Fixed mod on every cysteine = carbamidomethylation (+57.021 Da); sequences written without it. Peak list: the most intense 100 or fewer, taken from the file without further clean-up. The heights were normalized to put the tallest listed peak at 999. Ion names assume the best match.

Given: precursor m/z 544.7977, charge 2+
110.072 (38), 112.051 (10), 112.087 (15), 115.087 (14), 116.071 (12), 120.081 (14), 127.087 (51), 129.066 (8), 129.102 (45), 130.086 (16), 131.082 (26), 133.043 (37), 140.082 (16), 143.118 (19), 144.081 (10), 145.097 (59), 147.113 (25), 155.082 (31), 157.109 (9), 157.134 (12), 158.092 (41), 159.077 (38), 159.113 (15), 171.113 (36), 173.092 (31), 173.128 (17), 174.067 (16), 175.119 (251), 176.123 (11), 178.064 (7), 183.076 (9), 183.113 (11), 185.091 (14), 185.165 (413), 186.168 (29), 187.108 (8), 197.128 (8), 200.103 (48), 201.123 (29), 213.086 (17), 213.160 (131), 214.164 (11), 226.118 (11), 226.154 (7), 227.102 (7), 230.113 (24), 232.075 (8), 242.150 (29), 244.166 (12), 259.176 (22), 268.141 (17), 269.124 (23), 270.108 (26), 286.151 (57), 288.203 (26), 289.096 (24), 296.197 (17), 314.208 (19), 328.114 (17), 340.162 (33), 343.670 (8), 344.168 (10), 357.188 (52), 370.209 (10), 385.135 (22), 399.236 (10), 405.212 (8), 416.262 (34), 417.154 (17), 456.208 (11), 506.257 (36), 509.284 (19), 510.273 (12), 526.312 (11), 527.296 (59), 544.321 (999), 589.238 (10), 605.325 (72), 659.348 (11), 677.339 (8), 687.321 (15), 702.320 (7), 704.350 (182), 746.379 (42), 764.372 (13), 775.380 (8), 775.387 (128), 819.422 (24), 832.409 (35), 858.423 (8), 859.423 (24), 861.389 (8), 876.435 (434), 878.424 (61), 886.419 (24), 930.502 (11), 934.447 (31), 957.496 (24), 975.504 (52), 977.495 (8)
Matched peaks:
175.119,y1
288.203,y2
416.262,y3
704.350,y5
775.387,y6
876.435,y7
975.504,y8
213.160,b2
314.208,b3
157.109,y1-H2O
158.092,y1-NH3
399.236,y3-NH3
526.312,y4-H2O
527.296,y4-NH3
687.321,y5-NH3
344.168,y5-NH3++
858.423,y7-H2O
957.496,y8-H2O
296.197,b3-H2O
185.165,a2
145.097,internal TA-CO
155.082,internal TA-H2O
173.092,internal TA
173.128,internal VT-CO
183.113,internal VT-H2O
201.123,internal VT
232.075,internal AC
242.150,internal QL
289.096,internal CQ
370.209,internal QQL
417.154,internal CQQ
112.087,Imm-R-NH3
133.043,Imm-C(cam)
176.123,y1 13C
186.168,a2 13C
214.164,b2 13C
Ranked matches:
1) IVTACQQLR, probability 99%
Modified residues: only the fixed ones | Theoretical neutral mass: 1087.5808 Da | Explained intensity: 49% | Cleavages seen: 7 of 8 | Protein match: Tubulin-specific chaperone C isoform X2 (LOC118265302, A0A9R0EH38) | Residues: 288-296 | Taxon: Spodoptera frugiperda

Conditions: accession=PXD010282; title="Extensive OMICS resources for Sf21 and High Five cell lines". The study covers Spodoptera frugiperda and Trichoplusia ni. Conditions of this sample: strain: Sf21; material: cells; extract: tryptic peptides, high pH reversed-phase prefractionated; method: MaxQuant Andromeda peak list, HCD FTMS. The digestion used trypsin. Fragment peaks have been charge-reduced to 1+ wherever their charge could be determined.